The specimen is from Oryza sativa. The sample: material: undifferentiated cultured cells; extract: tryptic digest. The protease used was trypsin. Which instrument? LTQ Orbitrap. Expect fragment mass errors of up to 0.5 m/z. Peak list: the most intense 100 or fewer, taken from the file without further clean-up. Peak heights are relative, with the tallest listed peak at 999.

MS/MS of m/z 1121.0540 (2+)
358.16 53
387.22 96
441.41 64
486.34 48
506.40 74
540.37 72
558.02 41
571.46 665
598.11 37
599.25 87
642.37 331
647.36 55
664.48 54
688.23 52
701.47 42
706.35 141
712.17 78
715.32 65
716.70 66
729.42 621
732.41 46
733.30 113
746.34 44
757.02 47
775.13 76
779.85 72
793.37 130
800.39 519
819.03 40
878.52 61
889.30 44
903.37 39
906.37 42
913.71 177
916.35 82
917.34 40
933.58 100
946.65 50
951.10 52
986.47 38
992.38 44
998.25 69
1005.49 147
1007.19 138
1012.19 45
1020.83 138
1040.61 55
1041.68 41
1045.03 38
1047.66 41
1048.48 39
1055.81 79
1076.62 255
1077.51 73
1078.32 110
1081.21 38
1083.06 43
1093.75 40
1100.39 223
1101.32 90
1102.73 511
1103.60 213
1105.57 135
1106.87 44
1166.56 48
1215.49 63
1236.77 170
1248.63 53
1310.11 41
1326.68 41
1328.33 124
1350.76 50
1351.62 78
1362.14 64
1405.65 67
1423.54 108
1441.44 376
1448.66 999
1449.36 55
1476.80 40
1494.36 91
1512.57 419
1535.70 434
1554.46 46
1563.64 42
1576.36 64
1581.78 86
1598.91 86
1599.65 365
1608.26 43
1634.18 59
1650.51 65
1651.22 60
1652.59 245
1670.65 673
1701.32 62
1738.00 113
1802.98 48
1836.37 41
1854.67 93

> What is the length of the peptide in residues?
Peptide length = 21 residues.

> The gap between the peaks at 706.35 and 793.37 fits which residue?
The difference is 87.02, which corresponds to serine (S), residue mass 87.03.

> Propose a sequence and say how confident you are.
LDFQSDSPDLPLLASAPSPDR
ID confidence: confident, 99%
Competing matches: nothing close

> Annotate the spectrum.
b3-H2O (358.16) | y3 (387.22) | b4-H2O (486.34) | y5 (571.46) | y6 (642.37) | b6-H2O (688.23) | b6 (706.35) | y7 (729.42) | b7 (793.37) | y8 (800.39) | y9 (913.71) | y18^2 (933.58) | b9 (1005.49) | y19^2 (1007.19) | b10-H2O (1100.39) | b10-H2O+i (1101.32) | y11-H2O (1105.57) | b11 (1215.49) | y12 (1236.77) | y13 (1351.62) | b13-H2O (1423.54) | b13 (1441.44) | y14 (1448.66) | b14 (1512.57) | y15 (1535.70) | b15-H2O (1581.78) | b15 (1599.65) | b16 (1670.65) | y17 (1738.00)

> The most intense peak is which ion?
The peak at m/z 1448.66 is assigned to y14, which represents the last 14 residues (PDLPLLASAPSPDR), charge 1+.

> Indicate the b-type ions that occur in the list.
b6, b7, b9, b11, b13, b14, b15 and b16.

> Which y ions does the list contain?
y3, y5, y6, y7, y8, y9, y12, y13, y14, y15, y17, y18 and y19.